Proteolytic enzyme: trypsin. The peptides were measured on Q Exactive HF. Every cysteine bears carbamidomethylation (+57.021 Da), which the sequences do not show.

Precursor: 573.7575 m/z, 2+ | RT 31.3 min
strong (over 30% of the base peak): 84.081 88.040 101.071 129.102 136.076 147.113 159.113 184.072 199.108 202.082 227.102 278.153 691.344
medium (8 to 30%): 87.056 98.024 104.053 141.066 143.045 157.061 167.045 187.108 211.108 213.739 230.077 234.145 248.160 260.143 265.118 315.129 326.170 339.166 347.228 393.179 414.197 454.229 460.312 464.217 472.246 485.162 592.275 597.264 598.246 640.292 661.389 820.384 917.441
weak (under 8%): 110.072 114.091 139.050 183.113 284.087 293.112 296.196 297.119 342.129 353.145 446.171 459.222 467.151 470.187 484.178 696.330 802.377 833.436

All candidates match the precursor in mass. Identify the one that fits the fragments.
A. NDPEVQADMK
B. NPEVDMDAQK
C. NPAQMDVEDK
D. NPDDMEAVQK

A

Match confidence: very strong, 99%
What each peak is: 84.081 [Imm-K-17] | 87.056 [a1] | 88.040 [Imm-D] | 101.071 [Imm-Q] | 104.053 [Imm-M] | 129.102 [y1-18] | 147.113 [y1] | 202.082 [a2] | 230.077 [b2] | 260.143 [y2-18] | 278.153 [y2] | 315.129 [internal QAD] | 326.170 [internal PEV] | 342.129 [internal DPE] | 393.179 [y3] | 414.197 [internal VQAD] | 446.171 [internal QADM] | 454.229 [internal PEVQ] | 459.222 [y8^2] | 464.217 [y4] | 592.275 [y5] | 640.292 [internal PEVQAD] | 691.344 [y6] | 802.377 [y7-18] | 820.384 [y7] | 917.441 [y8]